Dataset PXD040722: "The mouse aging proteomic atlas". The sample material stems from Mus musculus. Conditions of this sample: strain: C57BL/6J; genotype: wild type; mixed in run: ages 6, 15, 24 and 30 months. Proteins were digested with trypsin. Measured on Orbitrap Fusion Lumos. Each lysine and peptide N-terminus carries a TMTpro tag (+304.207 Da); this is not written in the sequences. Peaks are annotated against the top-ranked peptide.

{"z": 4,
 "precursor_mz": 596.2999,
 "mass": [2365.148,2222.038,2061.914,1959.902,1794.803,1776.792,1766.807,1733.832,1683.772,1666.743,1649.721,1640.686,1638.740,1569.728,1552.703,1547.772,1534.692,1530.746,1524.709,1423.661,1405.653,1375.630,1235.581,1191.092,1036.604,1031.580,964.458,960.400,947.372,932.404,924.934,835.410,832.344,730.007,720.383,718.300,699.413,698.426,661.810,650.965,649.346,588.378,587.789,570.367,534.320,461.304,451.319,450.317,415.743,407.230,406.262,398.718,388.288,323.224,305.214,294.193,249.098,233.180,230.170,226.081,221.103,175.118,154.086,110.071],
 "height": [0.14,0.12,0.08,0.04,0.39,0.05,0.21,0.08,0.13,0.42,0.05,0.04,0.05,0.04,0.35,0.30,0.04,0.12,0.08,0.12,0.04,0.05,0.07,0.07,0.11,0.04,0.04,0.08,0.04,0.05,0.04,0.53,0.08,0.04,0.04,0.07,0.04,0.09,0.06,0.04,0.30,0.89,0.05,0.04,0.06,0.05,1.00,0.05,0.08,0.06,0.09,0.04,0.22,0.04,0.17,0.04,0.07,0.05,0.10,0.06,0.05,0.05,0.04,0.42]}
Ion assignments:
451.319  y1
588.378  y2
835.410  b5
110.071  imm. H
1666.743  b12
1794.803  b13
1552.703  b11
649.346  b3
1547.772  y10
1766.807  a13
305.214  cleaved tag
1530.746  y10-NH3
1423.661  b10
406.262  b1
698.426  y3-H2O
415.743  y4^2
1733.832  y12
1524.709  a11
1235.581  b8
661.810  b9^2
407.230  y4-NH3^2
534.320  b2
1649.721  b12-NH3
1638.740  a12
1776.792  b13-H2O
1405.653  b10-H2O
699.413  y3-NH3
720.383  b4
964.458  b6
570.367  y2-H2O
1534.692  b11-H2O
1959.902  y14-NH3
924.934  y13^2
Interpretation: TQDADERDSTENQHK (prob. 0.99)
Modifications: only the fixed ones
Monoisotopic mass: 2381.1704 Da
Precursor mass error: +0.0 ppm
Intensity explained: 75%
Backbone bonds with an ion: 13 of 14
Protein match: Ubiquitin carboxyl-terminal hydrolase 8 (Usp8, Q80U87)
Species: Mus musculus
Residues whose order the peaks leave open: R7-D8